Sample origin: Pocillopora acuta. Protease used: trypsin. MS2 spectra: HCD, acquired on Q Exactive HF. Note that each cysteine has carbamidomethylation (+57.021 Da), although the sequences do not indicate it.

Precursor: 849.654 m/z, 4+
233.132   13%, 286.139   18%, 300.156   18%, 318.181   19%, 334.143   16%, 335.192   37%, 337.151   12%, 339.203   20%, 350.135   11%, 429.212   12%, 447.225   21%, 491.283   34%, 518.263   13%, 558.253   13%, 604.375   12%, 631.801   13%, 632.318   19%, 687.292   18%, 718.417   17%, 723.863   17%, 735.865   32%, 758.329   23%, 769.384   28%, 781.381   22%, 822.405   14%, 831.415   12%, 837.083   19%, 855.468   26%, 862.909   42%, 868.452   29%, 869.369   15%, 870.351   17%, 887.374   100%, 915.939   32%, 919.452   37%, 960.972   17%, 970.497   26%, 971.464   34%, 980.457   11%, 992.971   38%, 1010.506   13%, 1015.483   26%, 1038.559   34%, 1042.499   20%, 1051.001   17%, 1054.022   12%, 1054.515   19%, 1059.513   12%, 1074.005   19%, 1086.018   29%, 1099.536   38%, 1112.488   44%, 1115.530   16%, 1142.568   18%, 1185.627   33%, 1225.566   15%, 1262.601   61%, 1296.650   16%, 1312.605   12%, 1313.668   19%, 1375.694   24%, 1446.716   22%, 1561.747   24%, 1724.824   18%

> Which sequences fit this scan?
GKNEEEAEPQLSVM(+15.99)LYDALYEDHNIGVSTK
Chance of being right: 0.99
Other candidates: none

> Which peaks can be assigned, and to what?
b8 (887.37); y11 (1262.60); b10 (1112.49); y15²⁺ (862.91); y17²⁺ (992.97); y10 (1099.54); y3 (335.19); y16²⁺ (919.45); y5 (491.28); y19²⁺ (1086.02); y9 (970.50); y8 (855.47); y12 (1375.69); y14 (1561.75); b7 (758.33); y13 (1446.72); y14²⁺ (781.38); internal-LSVM(+15.99) (447.23); internal-PQL (339.20); y18²⁺ (1042.50); y19-CH4SO²⁺ M+1 (1054.52); y22³⁺ (837.08); b6 (687.29); y20²⁺ (1142.57); internal-DAL (300.16); y15 (1724.82); b8-NH3 (870.35); y7 (718.42); y13²⁺ (723.86); y17-CH4SO²⁺ (960.97); internal-SVM(+15.99) (334.14); b8-H2O (869.37); b11 (1225.57); y11²⁺ (631.80); y18-CH4SO²⁺ (1010.51); b5 (558.25); y19-CH4SO²⁺ (1054.02); b4 (429.21); y6 (604.38); b12 (1312.61); internal-YDA (350.14)

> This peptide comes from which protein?
Aminotransferase class V domain-containing protein (pdam_00012627, A0A3M6UCN8, Pocillopora damicornis), residues 273 to 302.

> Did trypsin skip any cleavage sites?
n = 1; after K2.

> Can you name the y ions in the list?
y3, y5, y6, y7, y8, y9, y10, y11, y12, y13, y14, y15, y16, y17, y18, y19, y20 and y22.